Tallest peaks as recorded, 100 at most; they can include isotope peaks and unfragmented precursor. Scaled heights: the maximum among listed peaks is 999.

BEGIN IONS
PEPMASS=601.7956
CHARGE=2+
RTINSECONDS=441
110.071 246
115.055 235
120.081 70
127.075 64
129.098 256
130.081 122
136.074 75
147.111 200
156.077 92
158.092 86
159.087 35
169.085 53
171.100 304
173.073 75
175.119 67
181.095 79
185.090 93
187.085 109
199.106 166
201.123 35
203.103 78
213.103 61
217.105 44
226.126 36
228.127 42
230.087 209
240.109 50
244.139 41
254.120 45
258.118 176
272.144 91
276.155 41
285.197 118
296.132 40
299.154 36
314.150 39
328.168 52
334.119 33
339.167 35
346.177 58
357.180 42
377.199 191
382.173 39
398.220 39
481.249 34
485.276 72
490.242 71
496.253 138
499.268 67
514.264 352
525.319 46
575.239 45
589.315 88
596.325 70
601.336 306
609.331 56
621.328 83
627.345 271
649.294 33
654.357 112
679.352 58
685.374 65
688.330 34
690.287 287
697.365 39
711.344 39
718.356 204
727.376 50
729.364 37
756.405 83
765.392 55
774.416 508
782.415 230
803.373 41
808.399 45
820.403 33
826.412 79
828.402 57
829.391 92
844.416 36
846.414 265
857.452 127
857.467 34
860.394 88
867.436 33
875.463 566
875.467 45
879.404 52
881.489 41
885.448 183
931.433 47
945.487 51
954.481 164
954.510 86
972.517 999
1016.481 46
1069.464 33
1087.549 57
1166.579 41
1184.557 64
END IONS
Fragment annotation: 175.119 is y1 +R; 490.242 is y4 +M[Oxidation]AP; 589.315 is y5 +V; 718.356 is y6 +E; 846.414 is y7 +Q; 945.487 is y8 +V; 357.180 is b4; 860.394 is b8; 931.433 is b9 +A; 158.092 is y1-NH3; 525.319 is y5-CH4SO; 654.357 is y6-CH4SO; 782.415 is y7-CH4SO; 828.402 is y7-H2O; 829.391 is y7-NH3; 881.489 is y8-CH4SO; 339.167 is b4-H2O
Candidate peptides:
#1 EGAVQEVM[Oxidation]APR - 90%
Mods: oxidation on M8; Mass error: +0.4 ppm; Matched intensity: 15%; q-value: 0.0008; Order taken from the database: E1-A3
Probable co-eluting peptide: GGDPTFIHTEK, charge 2, m/z 601.30; its peaks: 276.155 is y2; 514.264 is y4; 627.345 is y5; 688.330 is b7; 774.416 is y6; 875.463 is y7; 972.517 is y8; 1087.549 is y9

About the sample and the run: Digested with trypsin.